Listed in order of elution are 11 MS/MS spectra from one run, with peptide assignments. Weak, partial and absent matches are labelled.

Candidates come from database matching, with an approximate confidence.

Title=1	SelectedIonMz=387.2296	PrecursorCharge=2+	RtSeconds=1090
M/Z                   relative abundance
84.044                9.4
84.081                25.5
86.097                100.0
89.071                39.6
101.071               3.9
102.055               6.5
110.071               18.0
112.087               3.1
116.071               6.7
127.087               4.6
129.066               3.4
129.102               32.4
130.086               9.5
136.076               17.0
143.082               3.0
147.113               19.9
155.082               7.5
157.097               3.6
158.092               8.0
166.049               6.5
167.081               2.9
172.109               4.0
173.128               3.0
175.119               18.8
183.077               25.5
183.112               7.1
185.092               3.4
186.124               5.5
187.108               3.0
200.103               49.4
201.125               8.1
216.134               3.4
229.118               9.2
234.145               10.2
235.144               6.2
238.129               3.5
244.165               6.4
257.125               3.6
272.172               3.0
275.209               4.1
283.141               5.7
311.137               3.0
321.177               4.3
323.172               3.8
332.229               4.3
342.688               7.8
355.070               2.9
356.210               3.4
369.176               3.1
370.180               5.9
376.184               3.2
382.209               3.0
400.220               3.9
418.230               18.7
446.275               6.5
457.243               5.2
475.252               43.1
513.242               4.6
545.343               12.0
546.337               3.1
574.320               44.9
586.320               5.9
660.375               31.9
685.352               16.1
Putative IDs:
1. IDVNGKK | 95%
Modified residues: none
Chemical formula: C33H60N10O11
Share of listed intensity explained: 35%
Fragment assignments:
ion	m/z
L/I immonium	86.10
y1-H2O	129.10
y6	660.38
K-NH3 immonium	84.08
y1	147.11
y5	545.34
y1-NH3	130.09
b2	229.12
a2	201.13
y4	446.28
y3	332.23
y2	275.21

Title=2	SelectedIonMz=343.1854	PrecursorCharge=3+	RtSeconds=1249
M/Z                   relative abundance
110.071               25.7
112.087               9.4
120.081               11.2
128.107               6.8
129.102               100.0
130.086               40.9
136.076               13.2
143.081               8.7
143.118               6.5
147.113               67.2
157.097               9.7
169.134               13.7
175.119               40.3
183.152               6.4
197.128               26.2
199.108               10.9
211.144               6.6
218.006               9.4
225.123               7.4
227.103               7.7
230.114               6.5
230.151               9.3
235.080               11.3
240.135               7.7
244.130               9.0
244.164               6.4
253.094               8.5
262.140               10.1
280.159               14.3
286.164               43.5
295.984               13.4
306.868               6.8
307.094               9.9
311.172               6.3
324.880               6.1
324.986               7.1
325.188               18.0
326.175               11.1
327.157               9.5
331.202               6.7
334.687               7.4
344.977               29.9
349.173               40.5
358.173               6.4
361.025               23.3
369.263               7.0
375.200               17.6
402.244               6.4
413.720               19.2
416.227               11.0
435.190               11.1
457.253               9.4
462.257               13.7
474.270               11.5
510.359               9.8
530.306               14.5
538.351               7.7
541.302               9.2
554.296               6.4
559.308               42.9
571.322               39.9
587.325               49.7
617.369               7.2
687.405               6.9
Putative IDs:
1. NPEKPLSDK | 99%
Modified residues: none
Chemical formula: C44H74N12O16
Share of listed intensity explained: 34%
Protein: Nuclear pore protein (101742073, A0A8R1WQE3)
Residues: 360-368
Fragment assignments:
ion	m/z
y1-H2O	129.10
y1	147.11
y5	559.31
y1-NH3	130.09
y3	349.17
y5 2+	280.16
y4	462.26
y2	262.14
y8 2+	457.25
y5-H2O	541.30
y2-H2O	244.13
y6	687.41

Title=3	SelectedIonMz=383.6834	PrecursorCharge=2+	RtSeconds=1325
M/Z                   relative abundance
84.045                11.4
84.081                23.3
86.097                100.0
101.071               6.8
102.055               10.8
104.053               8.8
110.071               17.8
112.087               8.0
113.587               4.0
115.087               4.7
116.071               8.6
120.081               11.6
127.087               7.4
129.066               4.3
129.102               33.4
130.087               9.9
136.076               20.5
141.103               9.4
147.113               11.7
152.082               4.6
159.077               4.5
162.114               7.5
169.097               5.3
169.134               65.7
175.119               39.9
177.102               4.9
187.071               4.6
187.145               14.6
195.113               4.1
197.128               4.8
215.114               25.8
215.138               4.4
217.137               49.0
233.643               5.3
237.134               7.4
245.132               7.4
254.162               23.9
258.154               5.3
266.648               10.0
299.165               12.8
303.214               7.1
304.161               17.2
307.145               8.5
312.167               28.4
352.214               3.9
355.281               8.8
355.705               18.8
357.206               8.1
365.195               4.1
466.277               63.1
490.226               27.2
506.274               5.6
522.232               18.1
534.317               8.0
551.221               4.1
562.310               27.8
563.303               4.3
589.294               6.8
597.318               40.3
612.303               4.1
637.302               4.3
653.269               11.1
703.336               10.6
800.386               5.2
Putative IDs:
1. LMSGAC[+57.0215]K | 40%
Fragment assignments:
ion	m/z
L/I immonium	86.10
a2	217.14
y1-H2O	129.10
K-NH3 immonium	84.08
y5	522.23
y1	147.11
y6	653.27
y1-NH3	130.09
M immonium	104.05
y2	307.15
b2	245.13

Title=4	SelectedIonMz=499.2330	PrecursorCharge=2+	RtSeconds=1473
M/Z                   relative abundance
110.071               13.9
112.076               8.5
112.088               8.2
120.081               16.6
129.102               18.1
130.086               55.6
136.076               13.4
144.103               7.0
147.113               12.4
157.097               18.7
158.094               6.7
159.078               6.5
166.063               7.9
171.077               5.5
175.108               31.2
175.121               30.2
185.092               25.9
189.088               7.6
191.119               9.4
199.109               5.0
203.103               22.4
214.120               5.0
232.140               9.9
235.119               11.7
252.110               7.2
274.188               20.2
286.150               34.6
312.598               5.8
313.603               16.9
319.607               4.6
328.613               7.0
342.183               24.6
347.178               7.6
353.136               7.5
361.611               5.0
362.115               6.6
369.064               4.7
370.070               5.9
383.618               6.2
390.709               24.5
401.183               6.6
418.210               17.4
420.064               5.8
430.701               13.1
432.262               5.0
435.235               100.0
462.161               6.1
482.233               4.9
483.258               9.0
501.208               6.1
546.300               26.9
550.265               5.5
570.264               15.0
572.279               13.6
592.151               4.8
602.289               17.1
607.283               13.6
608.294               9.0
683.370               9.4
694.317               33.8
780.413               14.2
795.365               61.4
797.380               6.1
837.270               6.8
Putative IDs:
1. TTTSGDPYR | 95%
Modified residues: none
Chemical formula: C41H64N12O17
Share of listed intensity explained: 39%
Fragment assignments:
ion	m/z
y3	435.24
y7	795.37
y6	694.32
a2	175.11
y1	175.12
b2-H2O	185.09
b2	203.10
y3-NH3	418.21
y5	607.28
Y immonium	136.08
R-NH3 immonium	112.09
y1-NH3	158.09
y4	550.27

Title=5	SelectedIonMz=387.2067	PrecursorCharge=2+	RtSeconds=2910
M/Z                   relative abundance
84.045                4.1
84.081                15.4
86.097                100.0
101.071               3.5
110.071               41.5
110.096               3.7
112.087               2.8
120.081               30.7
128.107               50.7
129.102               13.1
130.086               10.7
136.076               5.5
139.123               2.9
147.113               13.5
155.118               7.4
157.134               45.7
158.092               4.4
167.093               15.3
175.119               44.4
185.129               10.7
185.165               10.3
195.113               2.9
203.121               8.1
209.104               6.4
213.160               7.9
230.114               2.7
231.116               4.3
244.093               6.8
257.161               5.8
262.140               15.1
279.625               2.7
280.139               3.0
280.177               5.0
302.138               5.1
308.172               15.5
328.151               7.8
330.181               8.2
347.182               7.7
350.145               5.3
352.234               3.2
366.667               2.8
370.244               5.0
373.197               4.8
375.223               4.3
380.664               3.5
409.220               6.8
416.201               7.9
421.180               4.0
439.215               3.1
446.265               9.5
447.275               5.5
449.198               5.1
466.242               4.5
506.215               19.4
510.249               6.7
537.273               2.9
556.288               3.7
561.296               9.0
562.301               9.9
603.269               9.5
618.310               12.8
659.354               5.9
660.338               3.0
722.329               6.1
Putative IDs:
1. PETAIDK | 45%
Fragment assignments:
ion	m/z
L/I immonium	86.10
K-NH3 immonium	84.08
y2	262.14
y1	147.11
y1-H2O	129.10
y1-NH3	130.09
y4	446.27
b3	328.15
y3	375.22
E-H2O immonium	84.05

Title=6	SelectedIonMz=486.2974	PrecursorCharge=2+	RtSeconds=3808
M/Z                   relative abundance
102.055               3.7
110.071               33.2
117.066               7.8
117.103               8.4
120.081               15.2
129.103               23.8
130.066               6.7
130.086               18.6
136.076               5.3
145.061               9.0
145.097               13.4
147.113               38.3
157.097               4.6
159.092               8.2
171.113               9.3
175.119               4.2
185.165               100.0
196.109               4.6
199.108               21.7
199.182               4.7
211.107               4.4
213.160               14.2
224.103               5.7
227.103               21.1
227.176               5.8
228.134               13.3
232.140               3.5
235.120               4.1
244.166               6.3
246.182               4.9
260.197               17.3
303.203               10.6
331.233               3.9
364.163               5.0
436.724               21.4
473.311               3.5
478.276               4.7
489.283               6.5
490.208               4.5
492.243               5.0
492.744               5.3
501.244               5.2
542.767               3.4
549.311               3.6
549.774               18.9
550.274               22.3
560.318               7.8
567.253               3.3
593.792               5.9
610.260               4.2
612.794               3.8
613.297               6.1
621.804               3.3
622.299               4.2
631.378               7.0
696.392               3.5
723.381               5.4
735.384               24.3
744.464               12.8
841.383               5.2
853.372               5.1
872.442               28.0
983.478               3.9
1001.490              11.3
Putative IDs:
1. VQLSAAAALK | 95%
Modified residues: none
Chemical formula: C43H78N12O13
Share of listed intensity explained: 20%
Protein: TOG domain-containing protein (A0A8R2LZP2)
Residues: 1543-1552
Fragment assignments:
ion	m/z
y1	147.11
y1-H2O	129.10
y1-NH3	130.09
y2	260.20
b2	228.13
y8	744.46
y7	631.38
b2-NH3	211.11
y3	331.23
y5	473.31

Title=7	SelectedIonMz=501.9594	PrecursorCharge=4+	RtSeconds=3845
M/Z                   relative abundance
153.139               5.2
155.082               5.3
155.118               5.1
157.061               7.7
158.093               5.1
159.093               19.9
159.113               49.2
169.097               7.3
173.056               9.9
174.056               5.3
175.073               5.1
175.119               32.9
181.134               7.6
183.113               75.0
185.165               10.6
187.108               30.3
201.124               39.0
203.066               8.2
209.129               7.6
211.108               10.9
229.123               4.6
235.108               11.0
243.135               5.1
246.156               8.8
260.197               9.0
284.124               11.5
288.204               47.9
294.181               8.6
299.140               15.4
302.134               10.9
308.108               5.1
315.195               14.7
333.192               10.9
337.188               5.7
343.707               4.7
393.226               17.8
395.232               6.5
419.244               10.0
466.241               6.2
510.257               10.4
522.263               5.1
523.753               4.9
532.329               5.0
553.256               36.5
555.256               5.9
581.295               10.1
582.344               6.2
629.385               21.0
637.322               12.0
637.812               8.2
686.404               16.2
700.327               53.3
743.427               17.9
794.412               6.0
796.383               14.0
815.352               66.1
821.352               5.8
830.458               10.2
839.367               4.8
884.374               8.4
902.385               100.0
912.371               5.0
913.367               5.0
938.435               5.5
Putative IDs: unknown
A peptide near this m/z would explain some peaks: VSDFC[+57.0215]FAR (2+, m/z 501.23): y1 175.12, b2 187.11, y2 246.16, b3 302.13, y3 393.23, y4 553.26, y5 700.33, y6 815.35, y7 902.39

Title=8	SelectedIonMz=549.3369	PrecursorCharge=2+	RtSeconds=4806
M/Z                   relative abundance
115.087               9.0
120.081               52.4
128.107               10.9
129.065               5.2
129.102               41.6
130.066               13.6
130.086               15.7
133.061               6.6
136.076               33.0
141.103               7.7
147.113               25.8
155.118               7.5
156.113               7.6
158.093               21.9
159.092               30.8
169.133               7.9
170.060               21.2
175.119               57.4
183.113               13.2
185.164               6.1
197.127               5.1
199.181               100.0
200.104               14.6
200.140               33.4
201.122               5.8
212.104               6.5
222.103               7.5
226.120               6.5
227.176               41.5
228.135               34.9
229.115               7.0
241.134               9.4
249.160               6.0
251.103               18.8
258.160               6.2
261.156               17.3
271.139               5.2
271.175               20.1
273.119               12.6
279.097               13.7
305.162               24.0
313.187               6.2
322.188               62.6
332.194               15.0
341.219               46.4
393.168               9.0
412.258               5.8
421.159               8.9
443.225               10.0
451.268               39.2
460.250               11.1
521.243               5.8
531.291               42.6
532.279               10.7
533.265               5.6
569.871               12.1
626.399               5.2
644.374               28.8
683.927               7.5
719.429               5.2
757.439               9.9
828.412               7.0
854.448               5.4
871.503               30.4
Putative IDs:
1. LLNLIAQANK | 99%
Modified residues: none
Chemical formula: C49H88N14O14
Share of listed intensity explained: 38%
Fragment assignments:
ion	m/z
a2	199.18
b3	341.22
y5	531.29
y1-H2O	129.10
b2	227.18
y8	871.50
y6	644.37
y1	147.11
y2	261.16
y1-NH3	130.09
y3	332.19
y4	460.25
y4-NH3	443.23
int IAQ	313.19
int NLIA	412.26
int AQA	271.14

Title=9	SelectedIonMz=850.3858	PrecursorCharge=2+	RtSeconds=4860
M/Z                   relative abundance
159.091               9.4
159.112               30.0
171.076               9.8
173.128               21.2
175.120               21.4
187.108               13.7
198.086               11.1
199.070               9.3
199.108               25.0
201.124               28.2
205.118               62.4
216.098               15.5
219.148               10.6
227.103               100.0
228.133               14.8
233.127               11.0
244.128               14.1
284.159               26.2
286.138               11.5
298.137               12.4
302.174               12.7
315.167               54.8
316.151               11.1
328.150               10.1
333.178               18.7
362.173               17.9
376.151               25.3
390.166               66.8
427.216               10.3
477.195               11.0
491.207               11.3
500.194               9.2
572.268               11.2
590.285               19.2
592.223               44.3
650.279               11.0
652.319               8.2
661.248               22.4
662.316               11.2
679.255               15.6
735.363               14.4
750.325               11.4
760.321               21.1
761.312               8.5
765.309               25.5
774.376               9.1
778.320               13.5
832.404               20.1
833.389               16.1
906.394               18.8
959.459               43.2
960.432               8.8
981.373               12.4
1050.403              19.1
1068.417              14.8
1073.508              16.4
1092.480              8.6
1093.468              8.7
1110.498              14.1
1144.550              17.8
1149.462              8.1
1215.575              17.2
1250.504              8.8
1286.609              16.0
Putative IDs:
1. VTPEYPYDTDSVQSV | 90%
Modified residues: none
Chemical formula: C75H110N16O29
Share of listed intensity explained: 42%
Protein: Bm cdc2 (693060, O17507)
Residues: 305-319
Fragment assignments:
ion	m/z
int PEY	390.17
y2	205.12
y3-H2O	315.17
int PYDTD	592.22
b2	201.12
int PEYPYD	765.31
int PYD	376.15
a2	173.13
b7-H2O	832.40
b5	590.29
y3	333.18
int PYDTDS	679.26
y7	735.36
y10	1110.50
y2-H2O	187.11
b5-H2O	572.27
y3-NH3	316.15
b4	427.22
int TPE	328.15
b11-H2O	1250.50
y10-NH3	1093.47
y10-H2O	1092.48

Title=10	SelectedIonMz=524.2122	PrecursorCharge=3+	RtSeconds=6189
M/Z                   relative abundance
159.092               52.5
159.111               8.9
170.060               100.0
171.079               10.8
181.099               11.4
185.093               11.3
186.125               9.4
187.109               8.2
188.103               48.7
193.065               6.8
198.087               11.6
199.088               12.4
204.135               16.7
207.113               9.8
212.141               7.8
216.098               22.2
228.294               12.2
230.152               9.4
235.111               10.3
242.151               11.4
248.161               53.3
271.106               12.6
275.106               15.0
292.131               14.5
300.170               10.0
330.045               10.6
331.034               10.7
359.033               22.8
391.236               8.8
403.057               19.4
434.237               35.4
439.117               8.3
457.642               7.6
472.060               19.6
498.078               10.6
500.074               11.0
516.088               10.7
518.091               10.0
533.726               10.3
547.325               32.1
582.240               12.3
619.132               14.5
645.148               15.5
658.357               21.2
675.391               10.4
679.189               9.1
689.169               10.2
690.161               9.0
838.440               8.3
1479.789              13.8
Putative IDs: unknown

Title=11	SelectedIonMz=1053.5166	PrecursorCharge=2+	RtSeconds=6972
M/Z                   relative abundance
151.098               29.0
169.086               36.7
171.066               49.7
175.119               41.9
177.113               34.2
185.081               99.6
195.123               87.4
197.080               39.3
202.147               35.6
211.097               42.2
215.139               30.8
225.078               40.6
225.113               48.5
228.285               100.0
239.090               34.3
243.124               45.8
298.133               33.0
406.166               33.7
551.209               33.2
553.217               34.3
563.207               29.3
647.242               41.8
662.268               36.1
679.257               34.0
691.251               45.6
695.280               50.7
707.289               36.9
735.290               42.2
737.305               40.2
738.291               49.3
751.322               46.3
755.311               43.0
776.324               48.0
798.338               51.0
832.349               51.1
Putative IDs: unidentified

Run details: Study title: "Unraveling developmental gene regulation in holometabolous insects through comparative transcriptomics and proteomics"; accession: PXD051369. organism=Bombyx mori. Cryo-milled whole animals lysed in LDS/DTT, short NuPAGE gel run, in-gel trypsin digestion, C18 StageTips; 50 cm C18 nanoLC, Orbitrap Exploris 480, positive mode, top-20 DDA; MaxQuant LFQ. The sample: material: whole animal; time: egg, freshly laid (white); stage: egg. Cleavage enzyme: trypsin. Precursors were fragmented using HCD; instrument: Orbitrap Exploris 480.